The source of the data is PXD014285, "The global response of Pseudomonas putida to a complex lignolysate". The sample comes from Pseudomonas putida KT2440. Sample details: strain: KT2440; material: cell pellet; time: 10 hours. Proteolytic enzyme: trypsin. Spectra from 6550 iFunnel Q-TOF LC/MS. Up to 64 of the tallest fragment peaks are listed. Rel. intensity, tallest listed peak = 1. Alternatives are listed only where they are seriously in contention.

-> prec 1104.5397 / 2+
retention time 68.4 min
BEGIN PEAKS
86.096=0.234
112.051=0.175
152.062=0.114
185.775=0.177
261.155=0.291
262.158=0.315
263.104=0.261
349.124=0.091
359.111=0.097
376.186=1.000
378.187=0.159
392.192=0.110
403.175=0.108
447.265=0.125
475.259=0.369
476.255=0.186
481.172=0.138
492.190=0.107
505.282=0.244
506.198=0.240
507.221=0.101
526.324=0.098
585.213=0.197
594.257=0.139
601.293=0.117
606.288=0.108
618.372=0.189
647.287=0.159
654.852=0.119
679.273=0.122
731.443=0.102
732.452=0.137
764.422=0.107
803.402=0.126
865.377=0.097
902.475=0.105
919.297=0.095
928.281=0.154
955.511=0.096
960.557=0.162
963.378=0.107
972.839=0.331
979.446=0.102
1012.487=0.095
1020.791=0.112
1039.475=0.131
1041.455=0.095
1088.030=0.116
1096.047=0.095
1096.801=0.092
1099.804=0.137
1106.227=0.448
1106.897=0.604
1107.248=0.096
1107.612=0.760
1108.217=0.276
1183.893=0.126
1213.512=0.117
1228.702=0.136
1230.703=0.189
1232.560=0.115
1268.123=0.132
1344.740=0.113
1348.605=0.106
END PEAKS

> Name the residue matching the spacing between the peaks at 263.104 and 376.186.
The gap equals 113.082 and corresponds to leucine or isoleucine (L/I), which has a residue mass of 113.084.

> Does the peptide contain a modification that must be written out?
Negative.

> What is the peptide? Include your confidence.
DFIVMSGDDPTAVELILMGGK (prob. 99%)

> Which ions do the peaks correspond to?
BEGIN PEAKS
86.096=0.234 [imm(L/I)]
112.051=0.175 [n/a]
152.062=0.114 [n/a]
185.775=0.177 [n/a]
261.155=0.291 [y(3)]
262.158=0.315 [n/a]
263.104=0.261 [b(2)]
349.124=0.091 [n/a]
359.111=0.097 [n/a]
376.186=1.000 [b(3)]
378.187=0.159 [n/a]
392.192=0.110 [y(4)]
403.175=0.108 [n/a]
447.265=0.125 [n/a]
475.259=0.369 [b(4)]
476.255=0.186 [n/a]
481.172=0.138 [n/a]
492.190=0.107 [n/a]
505.282=0.244 [y(5)]
506.198=0.240 [n/a]
507.221=0.101 [n/a]
526.324=0.098 [n/a]
585.213=0.197 [n/a]
594.257=0.139 [n/a]
601.293=0.117 [n/a]
606.288=0.108 [b(5)]
618.372=0.189 [y(6)]
647.287=0.159 [n/a]
654.852=0.119 [n/a]
679.273=0.122 [n/a]
731.443=0.102 [y(7)]
732.452=0.137 [n/a]
764.422=0.107 [n/a]
803.402=0.126 [n/a]
865.377=0.097 [b(8)]
902.475=0.105 [n/a]
919.297=0.095 [n/a]
928.281=0.154 [n/a]
955.511=0.096 [n/a]
960.557=0.162 [n/a]
963.378=0.107 [n/a]
972.839=0.331 [n/a]
979.446=0.102 [n/a]
1012.487=0.095 [n/a]
1020.791=0.112 [n/a]
1039.475=0.131 [n/a]
1041.455=0.095 [n/a]
1088.030=0.116 [n/a]
1096.047=0.095 [parent-NH3^2]
1096.801=0.092 [n/a]
1099.804=0.137 [n/a]
1106.227=0.448 [n/a]
1106.897=0.604 [n/a]
1107.248=0.096 [n/a]
1107.612=0.760 [n/a]
1108.217=0.276 [n/a]
1183.893=0.126 [n/a]
1213.512=0.117 [n/a]
1228.702=0.136 [y(12)]
1230.703=0.189 [n/a]
1232.560=0.115 [n/a]
1268.123=0.132 [n/a]
1344.740=0.113 [n/a]
1348.605=0.106 [b(13)]
END PEAKS